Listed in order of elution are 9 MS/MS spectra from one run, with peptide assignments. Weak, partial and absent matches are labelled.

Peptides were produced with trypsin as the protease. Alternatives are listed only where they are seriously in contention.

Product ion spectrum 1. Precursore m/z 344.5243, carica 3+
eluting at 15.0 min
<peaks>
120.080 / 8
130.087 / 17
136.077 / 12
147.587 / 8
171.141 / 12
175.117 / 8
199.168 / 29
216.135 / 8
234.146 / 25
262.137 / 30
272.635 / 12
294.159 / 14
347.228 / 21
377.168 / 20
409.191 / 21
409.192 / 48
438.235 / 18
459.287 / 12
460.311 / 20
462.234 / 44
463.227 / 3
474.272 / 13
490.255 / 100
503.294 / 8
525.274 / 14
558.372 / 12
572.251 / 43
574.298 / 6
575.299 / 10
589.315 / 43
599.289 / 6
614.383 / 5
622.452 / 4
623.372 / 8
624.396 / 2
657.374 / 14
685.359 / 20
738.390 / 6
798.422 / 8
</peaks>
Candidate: RHDYLLSK
ID confidence: high, 99%
Calculated mass: 1030.5560 Da | Precursor mass error: -4.7 ppm | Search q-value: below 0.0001 | Precursor neutral mass: 1030.551 Da
Peak labels:
130.087,y1-NH3
136.077,Imm-Y
147.587,b2²⁺
216.135,y2-H2O
234.146,y2
347.228,y3
409.192,b3
438.235,y7²⁺
460.311,y4
572.251,b4
623.372,y5
738.390,y6
798.422,b6

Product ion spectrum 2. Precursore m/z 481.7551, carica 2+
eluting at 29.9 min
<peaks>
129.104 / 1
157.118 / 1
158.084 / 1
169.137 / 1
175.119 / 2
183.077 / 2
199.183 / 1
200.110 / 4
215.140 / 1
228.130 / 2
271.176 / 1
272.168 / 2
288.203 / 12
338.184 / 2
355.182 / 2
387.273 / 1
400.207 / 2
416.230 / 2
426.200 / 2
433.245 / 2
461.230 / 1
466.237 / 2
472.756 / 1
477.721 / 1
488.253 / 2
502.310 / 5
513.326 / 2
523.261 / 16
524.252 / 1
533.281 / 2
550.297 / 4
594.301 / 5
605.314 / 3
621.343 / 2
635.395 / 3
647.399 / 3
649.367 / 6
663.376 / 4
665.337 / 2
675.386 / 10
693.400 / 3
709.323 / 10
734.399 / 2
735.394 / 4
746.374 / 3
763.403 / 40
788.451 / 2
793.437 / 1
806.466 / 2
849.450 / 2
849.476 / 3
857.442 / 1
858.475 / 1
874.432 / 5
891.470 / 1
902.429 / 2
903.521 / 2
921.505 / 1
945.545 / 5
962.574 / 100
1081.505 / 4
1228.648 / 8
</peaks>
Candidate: AQNFDVIR
ID confidence: high, 99%
Calculated mass: 961.4981 Da | Precursor mass error: -2.6 ppm | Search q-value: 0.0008 | Precursor neutral mass: 961.496 Da
Peak labels:
175.119,y1
183.077,b2-NH3
271.176,y2-NH3
288.203,y2
387.273,y3
472.756,p-H2O²⁺
649.367,y5
891.470,y7
Likely also present: IAHVELADAGQYR, 3+, precursor 481.59. Ions: y2 338.184, y4 523.261, b5 550.297, y5 594.301, y6 709.323, b8 849.450

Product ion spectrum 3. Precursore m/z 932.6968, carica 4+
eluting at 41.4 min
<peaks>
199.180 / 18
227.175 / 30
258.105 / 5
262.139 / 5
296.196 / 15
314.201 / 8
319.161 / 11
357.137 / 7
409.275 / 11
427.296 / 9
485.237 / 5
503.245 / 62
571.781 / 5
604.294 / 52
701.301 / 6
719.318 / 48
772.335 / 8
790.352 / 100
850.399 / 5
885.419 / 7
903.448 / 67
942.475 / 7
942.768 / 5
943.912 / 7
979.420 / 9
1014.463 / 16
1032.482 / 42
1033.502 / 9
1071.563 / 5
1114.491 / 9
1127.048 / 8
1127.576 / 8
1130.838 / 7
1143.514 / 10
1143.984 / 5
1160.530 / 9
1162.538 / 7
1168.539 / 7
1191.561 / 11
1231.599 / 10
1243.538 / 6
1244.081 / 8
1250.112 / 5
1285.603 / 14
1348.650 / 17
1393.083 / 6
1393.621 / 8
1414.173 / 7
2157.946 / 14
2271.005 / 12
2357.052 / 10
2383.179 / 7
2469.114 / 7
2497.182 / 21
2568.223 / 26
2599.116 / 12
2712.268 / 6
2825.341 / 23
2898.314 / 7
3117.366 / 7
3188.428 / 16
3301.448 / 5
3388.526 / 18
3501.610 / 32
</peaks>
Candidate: ILISLATGNREEGGENRDQAQEDAQEIADTPSGDK
ID confidence: fairly high, 90%
Calculated mass: 3726.7569 Da | Precursor mass error: +0.3 ppm | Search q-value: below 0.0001 | Precursor neutral mass: 3726.758 Da
Peak labels:
199.180,a2
227.175,b2
258.105,internal-QE
262.139,y2
319.161,y3
357.137,internal-PSGD
409.275,b4-H2O
427.296,b4
485.237,y5-H2O
503.245,y5
571.781,y11-H2O²⁺
604.294,y6
701.301,y7-H2O
719.318,y7
772.335,y8-H2O
790.352,y8
885.419,y9-H2O
903.448,y9
1014.463,y10-H2O
1032.482,y10
1127.048,b21²⁺
1143.514,y11-NH3
1160.530,y11
1231.599,y12
1348.650,b25²⁺
2357.052,y22-NH3
2497.182,b23
2568.223,b24
2825.341,b26
3117.366,y29
3188.428,y30
3301.448,y31
3388.526,y32
3501.610,y33

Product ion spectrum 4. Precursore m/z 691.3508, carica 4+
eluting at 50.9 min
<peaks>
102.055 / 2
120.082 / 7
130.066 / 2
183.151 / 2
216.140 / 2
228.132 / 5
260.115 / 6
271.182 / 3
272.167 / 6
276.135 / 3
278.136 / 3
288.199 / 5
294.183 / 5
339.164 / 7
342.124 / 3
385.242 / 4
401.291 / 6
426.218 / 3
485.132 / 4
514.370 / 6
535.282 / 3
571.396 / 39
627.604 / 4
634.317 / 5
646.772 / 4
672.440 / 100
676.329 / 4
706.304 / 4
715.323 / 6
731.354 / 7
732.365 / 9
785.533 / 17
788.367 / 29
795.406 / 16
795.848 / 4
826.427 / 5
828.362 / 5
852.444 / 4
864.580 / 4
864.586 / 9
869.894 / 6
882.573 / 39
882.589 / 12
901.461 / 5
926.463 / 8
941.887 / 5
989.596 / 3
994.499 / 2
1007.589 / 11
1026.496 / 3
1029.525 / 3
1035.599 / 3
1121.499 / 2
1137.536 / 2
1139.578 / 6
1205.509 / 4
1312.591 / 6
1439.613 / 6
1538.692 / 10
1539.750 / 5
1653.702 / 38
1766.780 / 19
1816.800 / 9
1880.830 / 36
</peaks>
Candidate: GM(ox)HPNKEEHESFVDINPLTGIILR
ID confidence: high, 98%
Calculated mass: 2761.3857 Da | Precursor mass error: -4.2 ppm | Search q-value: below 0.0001 | Precursor neutral mass: 2761.374 Da
Peak labels:
102.055,Imm-E
120.082,Imm-F
288.199,y2
342.124,b3
401.291,y3
514.370,y4
571.396,y5
627.604,b16³⁺
646.772,b11²⁺
672.440,y6
731.354,b19³⁺
785.533,y7
864.580,y8-H2O
882.573,y8
1205.509,b10
1439.613,b12
1538.692,b13
1653.702,b14
1766.780,b15
1880.830,b16

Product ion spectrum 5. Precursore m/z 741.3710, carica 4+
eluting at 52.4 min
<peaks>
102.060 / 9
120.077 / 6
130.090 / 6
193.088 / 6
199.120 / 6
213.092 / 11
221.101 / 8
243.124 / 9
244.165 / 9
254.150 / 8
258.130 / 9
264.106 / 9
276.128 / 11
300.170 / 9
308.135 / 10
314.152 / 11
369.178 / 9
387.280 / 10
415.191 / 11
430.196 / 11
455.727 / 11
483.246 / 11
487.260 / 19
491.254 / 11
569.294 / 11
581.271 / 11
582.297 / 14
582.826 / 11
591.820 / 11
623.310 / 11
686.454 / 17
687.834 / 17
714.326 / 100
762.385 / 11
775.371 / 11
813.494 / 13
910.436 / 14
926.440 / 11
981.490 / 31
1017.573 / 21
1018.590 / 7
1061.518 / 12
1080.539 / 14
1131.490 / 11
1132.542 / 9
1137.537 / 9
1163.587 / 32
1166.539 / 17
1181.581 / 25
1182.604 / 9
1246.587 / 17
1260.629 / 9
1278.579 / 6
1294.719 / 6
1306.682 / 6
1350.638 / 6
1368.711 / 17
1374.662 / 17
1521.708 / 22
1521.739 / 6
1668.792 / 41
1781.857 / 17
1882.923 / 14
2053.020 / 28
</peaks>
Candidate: KGPGMENPVAVTIFFGANDSSLKDENPK
ID confidence: fairly high, 90%
Calculated mass: 2961.4542 Da | Precursor mass error: +0.2 ppm | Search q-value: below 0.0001 | Precursor neutral mass: 2961.455 Da
Peak labels:
244.165,y2
455.727,b9²⁺
487.260,y4
491.254,b10²⁺
582.297,b12-H2O²⁺
687.834,y13²⁺
714.326,b7
910.436,b9
926.440,y26³⁺
981.490,b10
1080.539,b11
1132.542,y10
1163.587,b12-H2O
1181.581,b12
1246.587,y11
1374.662,y13
1521.708,y14
1668.792,y15
1781.857,y16
1882.923,y17
2053.020,y19

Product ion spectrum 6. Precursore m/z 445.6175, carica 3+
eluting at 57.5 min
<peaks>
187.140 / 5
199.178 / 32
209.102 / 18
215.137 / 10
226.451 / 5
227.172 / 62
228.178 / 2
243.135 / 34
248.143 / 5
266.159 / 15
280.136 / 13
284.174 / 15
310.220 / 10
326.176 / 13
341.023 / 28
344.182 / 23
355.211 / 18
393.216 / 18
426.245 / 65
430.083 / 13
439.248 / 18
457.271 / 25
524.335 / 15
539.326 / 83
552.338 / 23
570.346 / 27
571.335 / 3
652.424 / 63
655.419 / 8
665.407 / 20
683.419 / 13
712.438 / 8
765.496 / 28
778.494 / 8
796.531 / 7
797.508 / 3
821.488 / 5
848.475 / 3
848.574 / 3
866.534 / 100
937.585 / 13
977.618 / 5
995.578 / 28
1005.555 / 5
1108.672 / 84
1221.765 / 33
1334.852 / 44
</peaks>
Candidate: ILLETLLLAAHK
ID confidence: high, 99%
Calculated mass: 1333.8333 Da | Precursor mass error: -2.0 ppm | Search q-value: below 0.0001 | Precursor neutral mass: 1333.831 Da
Peak labels:
199.178,a2
209.102,internal-AH
215.137,internal-TL
227.172,b2
243.135,internal-LE
266.159,y2-H2O
284.174,y2
344.182,internal-LET
355.211,y3
426.245,y4
539.326,y5
552.338,b5-H2O
570.346,b5
652.424,y6
765.496,y7
778.494,b7-H2O
796.531,b7
866.534,y8
995.578,y9
1108.672,y10
1221.765,y11

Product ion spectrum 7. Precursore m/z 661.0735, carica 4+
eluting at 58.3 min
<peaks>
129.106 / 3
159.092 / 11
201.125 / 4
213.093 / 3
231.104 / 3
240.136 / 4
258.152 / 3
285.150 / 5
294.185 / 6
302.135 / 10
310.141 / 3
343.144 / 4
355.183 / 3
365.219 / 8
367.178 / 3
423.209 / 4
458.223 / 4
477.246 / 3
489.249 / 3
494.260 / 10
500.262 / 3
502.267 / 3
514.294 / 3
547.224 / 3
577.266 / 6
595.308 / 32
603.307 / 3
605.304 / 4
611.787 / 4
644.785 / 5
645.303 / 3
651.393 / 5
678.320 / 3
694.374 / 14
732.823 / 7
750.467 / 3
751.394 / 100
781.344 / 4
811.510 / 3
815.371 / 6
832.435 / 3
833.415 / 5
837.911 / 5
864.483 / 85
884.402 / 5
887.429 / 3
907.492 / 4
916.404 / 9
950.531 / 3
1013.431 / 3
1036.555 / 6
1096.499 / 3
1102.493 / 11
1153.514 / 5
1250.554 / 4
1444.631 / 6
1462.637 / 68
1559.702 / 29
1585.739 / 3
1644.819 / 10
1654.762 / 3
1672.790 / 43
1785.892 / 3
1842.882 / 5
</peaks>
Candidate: ASSWWAHVEM(ox)GPPDPILGVTEAFK
ID confidence: fairly high, 90%
Calculated mass: 2640.2683 Da | Precursor mass error: -1.3 ppm | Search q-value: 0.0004 | Precursor neutral mass: 2640.265 Da
Peak labels:
159.092,Imm-W
201.125,internal-VT
294.185,y2
302.135,internal-TEA
310.141,internal-PPD
365.219,y3
494.260,y4
595.308,y5
694.374,y6
751.394,y7
864.483,y8

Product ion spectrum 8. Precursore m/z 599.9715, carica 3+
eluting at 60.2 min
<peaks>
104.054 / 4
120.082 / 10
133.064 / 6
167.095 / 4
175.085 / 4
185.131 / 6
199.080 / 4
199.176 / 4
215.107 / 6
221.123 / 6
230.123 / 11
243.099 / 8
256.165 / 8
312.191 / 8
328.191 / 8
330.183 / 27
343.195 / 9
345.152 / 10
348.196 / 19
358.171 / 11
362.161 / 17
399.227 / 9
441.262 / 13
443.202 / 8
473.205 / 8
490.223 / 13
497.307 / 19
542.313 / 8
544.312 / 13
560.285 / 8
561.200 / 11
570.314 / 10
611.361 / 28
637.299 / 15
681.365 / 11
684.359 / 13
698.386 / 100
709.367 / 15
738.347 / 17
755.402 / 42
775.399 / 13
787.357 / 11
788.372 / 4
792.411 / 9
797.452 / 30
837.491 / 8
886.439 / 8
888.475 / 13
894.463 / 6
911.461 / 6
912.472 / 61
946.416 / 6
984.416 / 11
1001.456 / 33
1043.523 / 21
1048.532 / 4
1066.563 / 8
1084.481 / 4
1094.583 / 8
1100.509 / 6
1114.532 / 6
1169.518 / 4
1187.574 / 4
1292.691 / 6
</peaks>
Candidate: VIDIEINGDAVDLHM(ox)K
ID confidence: low, 60%
Precursor neutral mass: 1796.893 Da
Peak labels:
104.054,Imm-M
328.191,b3
570.314,b5
797.452,b7
1001.456,y9

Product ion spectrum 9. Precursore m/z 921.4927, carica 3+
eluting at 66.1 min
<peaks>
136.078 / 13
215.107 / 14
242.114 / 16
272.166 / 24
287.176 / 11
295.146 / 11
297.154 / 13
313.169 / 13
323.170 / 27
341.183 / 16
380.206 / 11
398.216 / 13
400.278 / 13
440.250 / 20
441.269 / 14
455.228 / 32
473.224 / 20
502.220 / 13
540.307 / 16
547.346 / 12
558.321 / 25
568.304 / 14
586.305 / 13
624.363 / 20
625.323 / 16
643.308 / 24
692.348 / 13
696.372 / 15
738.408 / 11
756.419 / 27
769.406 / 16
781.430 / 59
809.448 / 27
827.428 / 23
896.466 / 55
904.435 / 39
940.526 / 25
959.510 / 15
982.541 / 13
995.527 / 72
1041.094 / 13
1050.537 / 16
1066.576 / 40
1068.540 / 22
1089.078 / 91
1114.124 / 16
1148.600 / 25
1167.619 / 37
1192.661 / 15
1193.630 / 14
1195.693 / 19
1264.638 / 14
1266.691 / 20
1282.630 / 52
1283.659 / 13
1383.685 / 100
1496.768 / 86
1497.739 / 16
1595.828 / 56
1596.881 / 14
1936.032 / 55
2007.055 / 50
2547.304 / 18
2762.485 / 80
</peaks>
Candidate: IGTSGGIGIAPGSVVITDTAVDSFFKPR
ID confidence: fairly high, 90%
Calculated mass: 2761.4650 Da | Precursor mass error: -3.2 ppm | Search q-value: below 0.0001 | Precursor neutral mass: 2761.456 Da
Peak labels:
242.114,internal-PGS
272.166,y2
341.183,b4-H2O
440.250,internal-PGSVV
455.228,b6-H2O
568.304,b7-H2O
625.323,b8-H2O
692.348,y12²⁺
738.408,b9-H2O
756.419,b9
781.430,y6
809.448,b10-H2O
896.466,y7
959.510,y18-H2O²⁺
995.527,y8
1050.537,b13-H2O
1066.576,y9
1089.078,y21²⁺
1167.619,b14
1193.630,y24-H2O²⁺
1264.638,y11-H2O
1266.691,b15
1282.630,y11
1383.685,y12
1496.768,y13
1595.828,y14
1936.032,y18
2007.055,y19